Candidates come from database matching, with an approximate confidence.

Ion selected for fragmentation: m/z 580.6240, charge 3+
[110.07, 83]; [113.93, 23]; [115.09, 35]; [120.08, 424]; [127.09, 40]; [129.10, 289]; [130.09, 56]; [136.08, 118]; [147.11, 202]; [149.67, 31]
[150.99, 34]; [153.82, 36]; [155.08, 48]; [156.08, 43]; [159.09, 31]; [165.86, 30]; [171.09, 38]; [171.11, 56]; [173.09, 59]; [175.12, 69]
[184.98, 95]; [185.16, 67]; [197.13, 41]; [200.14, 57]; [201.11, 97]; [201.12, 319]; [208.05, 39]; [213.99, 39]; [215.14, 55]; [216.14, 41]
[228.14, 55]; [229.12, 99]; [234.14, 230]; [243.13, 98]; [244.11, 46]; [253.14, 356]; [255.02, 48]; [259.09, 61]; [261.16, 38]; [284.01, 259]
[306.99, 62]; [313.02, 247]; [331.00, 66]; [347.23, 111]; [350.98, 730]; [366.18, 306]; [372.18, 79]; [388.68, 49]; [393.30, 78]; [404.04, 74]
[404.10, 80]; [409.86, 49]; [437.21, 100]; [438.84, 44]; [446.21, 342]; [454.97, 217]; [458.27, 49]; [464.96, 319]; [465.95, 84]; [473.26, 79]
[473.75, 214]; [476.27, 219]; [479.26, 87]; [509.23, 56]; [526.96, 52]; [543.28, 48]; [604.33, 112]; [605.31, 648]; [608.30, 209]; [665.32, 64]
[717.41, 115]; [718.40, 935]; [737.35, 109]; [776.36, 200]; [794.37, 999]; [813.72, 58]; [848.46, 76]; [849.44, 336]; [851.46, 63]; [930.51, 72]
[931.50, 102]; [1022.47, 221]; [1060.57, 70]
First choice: VEHLEEGPMIEQ[Deamidated]LSK (confidence 99%)
Molecular formula: C75H122N18O27S | Monoisotopic mass: 1738.8448 Da | Precursor mass error: +3.1 ppm | Cleavages seen: 13 of 14 | Protein match: Large ribosomal subunit protein mL42 (MRPL42, Q9Y6G3) | Residues: 100-114 | Species: Homo sapiens | Observed mass: 1738.850 Da | Residues the ladder does not order: V1-E2
Assigned peaks: 110.07: imm(H), 127.09: int. GP-CO, 129.10: y1-H2O+, 130.09: y1-NH3+, 147.11: y1+, 155.08: int. GP, 201.12: a2+, 215.14: int. LE-CO, 216.14: y2-H2O+, 229.12: b2+, 234.14: y2+, 243.13: int. LE, 259.09: int. EE, 347.23: y3+, 366.18: b3+, 372.18: int. LEE, 388.68: b7-H2O++, 437.21: b8-H2O++, 446.21: b8++, 458.27: y4-H2O+, 473.75: y8++, 476.27: y4+, 479.26: b4+, 509.23: int. EHLE, 605.31: y5+, 608.30: b5+, 718.40: y6+, 737.35: b6+, 776.36: b7-H2O+, 794.37: b7+, 849.44: y7+, 1022.47: b9+

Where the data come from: The sample was taken from Homo sapiens. The proteins had been digested by trypsin. The data were collected using HCD fragmentation.